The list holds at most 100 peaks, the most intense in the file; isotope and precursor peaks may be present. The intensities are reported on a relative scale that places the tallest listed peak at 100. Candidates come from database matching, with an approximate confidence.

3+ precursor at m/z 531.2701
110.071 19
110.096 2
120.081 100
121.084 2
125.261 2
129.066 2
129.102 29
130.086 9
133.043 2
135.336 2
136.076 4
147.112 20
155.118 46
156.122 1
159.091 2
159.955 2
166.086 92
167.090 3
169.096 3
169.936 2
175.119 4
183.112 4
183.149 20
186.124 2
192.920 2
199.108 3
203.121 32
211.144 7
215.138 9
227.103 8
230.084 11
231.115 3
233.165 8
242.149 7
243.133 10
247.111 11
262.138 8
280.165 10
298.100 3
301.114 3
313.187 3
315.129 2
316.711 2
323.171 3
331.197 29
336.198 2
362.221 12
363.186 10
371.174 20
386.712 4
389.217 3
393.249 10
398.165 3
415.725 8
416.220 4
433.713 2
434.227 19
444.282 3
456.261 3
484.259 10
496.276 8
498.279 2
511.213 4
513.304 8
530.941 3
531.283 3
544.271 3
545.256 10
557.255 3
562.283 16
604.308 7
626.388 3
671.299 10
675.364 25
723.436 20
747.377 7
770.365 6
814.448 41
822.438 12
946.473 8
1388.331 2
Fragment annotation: y1 +K 147.112, y2 +D 262.138, y3 +T 363.186, y4 +A 434.227, y5 +Q 562.283, y6 +L 675.364, y7 +F 822.438, b2 +LE 243.133, b5 +QGE 557.255, b6 +N 671.299, b7 +V 770.365, y1-18 129.102, y1-17 130.086, y5-18 544.271, y5-17 545.256, a2 215.138, int(GEN) 301.114, int(LQA) 313.187, int(EQG) 315.129, int(FLQ) 389.217, imm. F 120.081, imm. F iso1 121.084
What it could be:
1. LEQGENVFLQATDK | 0.99
Mods: none | Calculated mass: 1590.7890 Da | Precursor error: -0.3 ppm | Intensity explained: 36% | Bond coverage: 10 of 13 | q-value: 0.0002 | Observed mass: 1590.788 Da

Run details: The sample derives from Homo sapiens. The sample: material: cerebrospinal fluid. The proteins had been digested by trypsin. Instrument of acquisition: Q Exactive. Multiply charged fragments may be listed at their singly charged m/z, since the data were charge-deconvoluted.